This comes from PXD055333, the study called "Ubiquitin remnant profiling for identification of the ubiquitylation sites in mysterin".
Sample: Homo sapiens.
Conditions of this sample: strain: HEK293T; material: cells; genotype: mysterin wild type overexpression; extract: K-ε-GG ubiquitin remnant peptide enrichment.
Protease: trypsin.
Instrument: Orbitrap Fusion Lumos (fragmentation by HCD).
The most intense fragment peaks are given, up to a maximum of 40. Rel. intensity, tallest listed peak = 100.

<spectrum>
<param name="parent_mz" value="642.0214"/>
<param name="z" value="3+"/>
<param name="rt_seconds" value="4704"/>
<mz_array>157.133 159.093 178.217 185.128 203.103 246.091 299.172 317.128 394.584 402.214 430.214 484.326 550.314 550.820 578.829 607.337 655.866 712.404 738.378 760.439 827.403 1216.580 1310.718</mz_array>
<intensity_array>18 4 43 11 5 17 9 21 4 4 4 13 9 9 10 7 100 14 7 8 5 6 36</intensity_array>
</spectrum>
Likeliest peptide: ALNMAIPGGPK[GG]FEPLVR (prob. 99%)
Calculated monoisotopic mass: 1923.0400 Da
Explained intensity: 79%
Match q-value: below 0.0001
Protein's organism: Homo sapiens
Stretches of unproven order: A1-L2, P10-K11, F12-E13, P14-R17
Assigned peaks: y4 (484.326) | y6 (760.439) | y8++ (550.314) | y9++ (578.829) | y10++ (607.337) | y11 (1310.718) | y11++ (655.866) | y12++ (712.404) | b2 (185.128) | b3 (299.172) | b4 (430.214) | a2 (157.133) | int. NM (246.091) | int. NMA (317.128) | y8++ iso1 (550.820)